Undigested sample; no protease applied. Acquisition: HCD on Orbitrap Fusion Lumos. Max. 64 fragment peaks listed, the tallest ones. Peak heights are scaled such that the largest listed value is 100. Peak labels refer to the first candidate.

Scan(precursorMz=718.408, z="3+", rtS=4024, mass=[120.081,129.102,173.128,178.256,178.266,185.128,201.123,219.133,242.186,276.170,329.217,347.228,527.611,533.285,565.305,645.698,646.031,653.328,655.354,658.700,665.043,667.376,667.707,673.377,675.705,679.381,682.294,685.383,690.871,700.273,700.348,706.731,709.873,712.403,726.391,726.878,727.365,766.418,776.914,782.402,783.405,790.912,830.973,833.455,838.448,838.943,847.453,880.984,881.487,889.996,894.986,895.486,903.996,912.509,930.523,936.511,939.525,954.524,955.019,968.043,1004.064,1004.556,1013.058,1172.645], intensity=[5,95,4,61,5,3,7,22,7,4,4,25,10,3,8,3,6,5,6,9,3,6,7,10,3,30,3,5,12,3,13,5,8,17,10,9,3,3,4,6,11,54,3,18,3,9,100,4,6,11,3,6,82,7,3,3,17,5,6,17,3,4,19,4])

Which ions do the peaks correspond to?
219.133 y2; 347.228 y3; 939.525 y17 2+; 1013.058 y18 2+; 675.705 y18 3+; 276.170 b2; 1172.645 b10; 655.354 b11 2+; 690.871 b12 2+; 726.391 b13 2+; 790.912 b14 2+; 847.453 b15 2+; 903.996 b16 2+; 968.043 b17 2+; 201.123 y2-H2O; 329.217 y3-H2O; 930.523 y17-H2O 2+; 782.402 b14-NH3 2+; 838.448 b15-H2O 2+; 838.943 b15-NH3 2+; 894.986 b16-H2O 2+; 895.486 b16-NH3 2+; 712.403 precursor-H2O 3+; 185.128 internal IA; 242.186 internal IK; 120.081 imm(F)

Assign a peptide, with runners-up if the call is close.
KFGEEIARLQHAAELIKTV [99%]